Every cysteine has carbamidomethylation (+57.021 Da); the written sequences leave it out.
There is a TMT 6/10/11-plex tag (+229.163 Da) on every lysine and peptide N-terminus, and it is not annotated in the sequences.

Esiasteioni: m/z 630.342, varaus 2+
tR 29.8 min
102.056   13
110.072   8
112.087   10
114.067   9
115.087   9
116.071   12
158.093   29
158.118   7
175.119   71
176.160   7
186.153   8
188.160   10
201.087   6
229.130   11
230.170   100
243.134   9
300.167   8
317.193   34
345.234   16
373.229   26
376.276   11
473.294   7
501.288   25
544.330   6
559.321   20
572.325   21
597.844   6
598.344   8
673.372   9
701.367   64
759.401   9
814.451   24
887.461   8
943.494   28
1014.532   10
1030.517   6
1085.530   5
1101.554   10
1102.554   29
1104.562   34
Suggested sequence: EAAAELEAAR
Match confidence: very strong, 99%
Alternatives: none in contention
Mods: only the fixed ones
Calculated mass: 1258.6720 Da
Intensity explained: 69%
Protein match: Ankyrin repeat domain-containing protein 24 (Ankrd24, Q80VM7)
Location: 773-782
Order taken from the database: E1-A3
Matched peaks: 230.170 = tag ion | 175.119 = y1 | 701.367 = b5 | 317.193 = y3 | 158.093 = y1-NH3 | 943.494 = b7 | 501.288 = b3 | 814.451 = b6 | 572.325 = b4 | 559.321 = y5 | 102.056 = imm. E | 229.130 = y2-NH3 | 112.087 = imm. R-NH3 | 1014.532 = b8 | 673.372 = a5 | 243.134 = internal EL | 759.401 = y7 | 300.167 = y3-NH3 | 473.294 = a3 | 544.330 = a4 | 201.087 = internal AE

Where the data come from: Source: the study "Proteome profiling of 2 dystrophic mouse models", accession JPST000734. The sample was taken from Mus musculus. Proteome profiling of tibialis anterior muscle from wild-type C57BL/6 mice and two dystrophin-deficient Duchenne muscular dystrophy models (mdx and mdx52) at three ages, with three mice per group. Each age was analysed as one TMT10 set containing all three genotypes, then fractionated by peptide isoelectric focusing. Conditions of this sample: strain: C57BL/6 background; material: tibialis anterior muscle; health: mixed: healthy and Duchenne muscular dystrophy models; time: 16 weeks of age; multiplexed genotypes: wild type, mdx, mdx52 (3 mice each); fraction: IEF fraction 49. Protein digestion was performed with trypsin. Setup: Q Exactive, HCD.